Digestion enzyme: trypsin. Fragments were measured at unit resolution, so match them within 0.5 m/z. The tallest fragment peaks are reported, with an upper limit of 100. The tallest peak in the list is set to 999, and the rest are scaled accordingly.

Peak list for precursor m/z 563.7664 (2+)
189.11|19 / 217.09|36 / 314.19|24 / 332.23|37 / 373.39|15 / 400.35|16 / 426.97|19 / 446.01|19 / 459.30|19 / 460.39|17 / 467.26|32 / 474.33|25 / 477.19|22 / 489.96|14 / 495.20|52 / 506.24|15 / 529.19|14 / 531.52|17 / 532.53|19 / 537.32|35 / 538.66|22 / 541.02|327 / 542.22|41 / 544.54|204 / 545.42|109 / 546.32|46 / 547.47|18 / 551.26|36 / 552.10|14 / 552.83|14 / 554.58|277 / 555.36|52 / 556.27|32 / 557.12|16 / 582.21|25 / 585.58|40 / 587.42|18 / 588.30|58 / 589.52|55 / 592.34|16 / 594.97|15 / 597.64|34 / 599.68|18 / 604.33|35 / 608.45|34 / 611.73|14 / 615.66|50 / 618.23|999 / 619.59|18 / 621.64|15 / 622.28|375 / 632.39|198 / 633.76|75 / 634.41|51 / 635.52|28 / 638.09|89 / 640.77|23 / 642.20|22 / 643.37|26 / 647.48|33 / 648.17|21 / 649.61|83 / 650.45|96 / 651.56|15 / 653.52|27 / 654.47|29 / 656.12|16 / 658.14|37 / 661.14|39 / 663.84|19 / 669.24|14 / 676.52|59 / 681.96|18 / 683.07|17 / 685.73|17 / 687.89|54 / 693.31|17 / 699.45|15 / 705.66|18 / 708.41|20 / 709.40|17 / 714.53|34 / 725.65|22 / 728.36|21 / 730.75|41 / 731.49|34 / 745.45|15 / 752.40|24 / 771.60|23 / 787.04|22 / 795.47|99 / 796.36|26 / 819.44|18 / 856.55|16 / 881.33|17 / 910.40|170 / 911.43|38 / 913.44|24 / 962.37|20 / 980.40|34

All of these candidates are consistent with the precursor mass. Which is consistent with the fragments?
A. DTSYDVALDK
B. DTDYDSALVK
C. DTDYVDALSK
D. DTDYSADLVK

DTDYSADLVK, candidate D. Matched b and y ions per candidate: 9 for A, 9 for B, 9 for C and 13 for D.

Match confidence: near certain, 99%
Fragment assignments: parent-H2O++ 554.58, y6 632.39, y8 910.40, y7 795.47, b4 495.20, y8 isotope 911.43, b3 332.23, b2 217.09, b9 980.40, a4 467.26, y7 isotope 796.36, y4 474.33, b5 582.21, b3-H2O 314.19, b4-H2O 477.19